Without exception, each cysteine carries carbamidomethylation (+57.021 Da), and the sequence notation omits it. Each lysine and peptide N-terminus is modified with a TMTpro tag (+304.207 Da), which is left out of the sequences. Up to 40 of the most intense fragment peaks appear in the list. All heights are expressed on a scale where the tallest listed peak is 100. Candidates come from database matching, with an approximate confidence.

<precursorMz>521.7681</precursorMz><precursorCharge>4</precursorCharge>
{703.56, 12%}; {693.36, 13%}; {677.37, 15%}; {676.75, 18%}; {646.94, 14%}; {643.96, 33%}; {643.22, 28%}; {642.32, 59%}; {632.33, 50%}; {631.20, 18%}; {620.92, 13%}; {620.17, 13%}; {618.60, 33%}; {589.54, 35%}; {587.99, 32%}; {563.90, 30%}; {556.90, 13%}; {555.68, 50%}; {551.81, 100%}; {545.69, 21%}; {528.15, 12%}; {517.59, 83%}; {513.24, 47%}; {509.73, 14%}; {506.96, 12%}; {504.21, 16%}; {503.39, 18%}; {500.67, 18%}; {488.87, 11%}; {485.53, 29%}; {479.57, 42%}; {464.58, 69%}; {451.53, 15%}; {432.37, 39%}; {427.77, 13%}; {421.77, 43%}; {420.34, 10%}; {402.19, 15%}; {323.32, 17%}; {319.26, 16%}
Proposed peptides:
1. HEHCEELLTQALSGR - very likely
Modifications: only the fixed ones
Calculated mass: 2083.0441 Da
Error: -0.4 ppm
Matched intensity: 31%
Bonds covered: 5 of 14
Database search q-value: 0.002
From protein: Arf-GAP with SH3 domain, ANK repeat and PH domain-containing protein 2 (ASAP2, O43150)
Residues: 666-680
Fragment ions: 319.26: y3, 432.37: y4, 503.39: y5, 563.90: b6++, 551.81: b11+++, 589.54: b12+++, 618.60: b13+++, 517.59: prec-H2O++++

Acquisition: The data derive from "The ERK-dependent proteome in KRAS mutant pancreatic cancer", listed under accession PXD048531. In terms of species, the sample is from Homo sapiens. Sample conditions: material: cultured cells; health: pancreatic ductal adenocarcinoma (KRAS mutant); extract: total peptides (global proteome); multiplexed conditions: SCH772984 1 uM vs vehicle (DMSO), 1 h and 24 h; fraction: 15. Peptides were produced with trypsin as the protease. The spectra come from Orbitrap Fusion Lumos, and fragmentation was by CID. Low-resolution MS/MS; allow 0.5 m/z on fragment masses.